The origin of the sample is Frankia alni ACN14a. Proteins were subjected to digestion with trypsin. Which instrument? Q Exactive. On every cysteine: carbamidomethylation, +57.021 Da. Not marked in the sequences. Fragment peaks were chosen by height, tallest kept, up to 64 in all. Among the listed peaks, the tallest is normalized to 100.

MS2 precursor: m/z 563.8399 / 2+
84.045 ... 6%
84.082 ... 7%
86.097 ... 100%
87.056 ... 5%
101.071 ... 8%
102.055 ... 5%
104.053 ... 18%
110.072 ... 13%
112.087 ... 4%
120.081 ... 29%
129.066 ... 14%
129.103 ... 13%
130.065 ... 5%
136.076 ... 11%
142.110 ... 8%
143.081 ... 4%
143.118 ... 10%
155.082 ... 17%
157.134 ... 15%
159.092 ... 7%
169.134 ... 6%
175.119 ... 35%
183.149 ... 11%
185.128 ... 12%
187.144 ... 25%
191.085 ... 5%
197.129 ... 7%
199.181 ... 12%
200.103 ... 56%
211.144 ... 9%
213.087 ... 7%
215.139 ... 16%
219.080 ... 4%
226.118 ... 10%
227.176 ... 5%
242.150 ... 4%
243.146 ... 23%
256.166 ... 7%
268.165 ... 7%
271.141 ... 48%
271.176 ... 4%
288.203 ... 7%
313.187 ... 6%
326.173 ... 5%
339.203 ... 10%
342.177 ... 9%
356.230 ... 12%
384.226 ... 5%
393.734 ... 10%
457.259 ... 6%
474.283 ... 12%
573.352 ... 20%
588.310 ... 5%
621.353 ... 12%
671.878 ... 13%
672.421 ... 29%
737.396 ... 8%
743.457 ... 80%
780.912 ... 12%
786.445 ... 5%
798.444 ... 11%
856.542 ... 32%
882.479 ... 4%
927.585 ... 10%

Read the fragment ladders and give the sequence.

Precursor m/z 563.8399 at 2+ works out to 1125.665 Da neutral mass.

y series | from C-terminus | start H2O + H+ (19.018):
y1 175.119: +156.101 = R
y2 288.203: +113.084 = L/I
y3 474.283: +186.080 = W
y4 573.352: +99.069 = V
y5 672.421: +99.069 = V
y6 743.457: +71.036 = A
y7 856.542: +113.085 = L/I
y8 927.585: +71.043 = A
From the last y ion to the whole peptide (MH+): 199.09 = maybe A + Q; order not shown

Beginning at a proton (1.007), read the b ions from the N-terminus:
b? 129.066: +128.059 = maybe Q, or A + G; order not shown
b? 200.103: +71.037 = A
b? 271.141: +71.038 = A
b? 384.226: +113.085 = L/I

Result: [128.059]AALAVVWLR, incomplete where a mass is shown. L is written for L/I.

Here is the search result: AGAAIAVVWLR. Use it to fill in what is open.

AG accounts for the 128.059 gap (calc. 128.059).
The whole peptide comes to 1125.666 Da, against 1125.665 measured.

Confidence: 0.99
Peak identities: 86.097 [imm(L/I)], 101.071 [a2+], 112.087 [imm(R-NH3)], 129.066 [b2+], 143.081 [internal AA], 157.134 [internal AI-CO], 159.092 [imm(W)], 175.119 [y1+], 185.128 [internal AI], 200.103 [b3+], 243.146 [a4+], 256.166 [internal AAI], 271.141 [b4+], 271.176 [y2-NH3+], 288.203 [y2+], 313.187 [internal GAAI], 356.230 [a5+], 384.226 [b5+], 457.259 [y3-NH3+], 474.283 [y3+], 573.352 [y4+], 672.421 [y5+], 743.457 [y6+], 856.542 [y7+], 927.585 [y8+]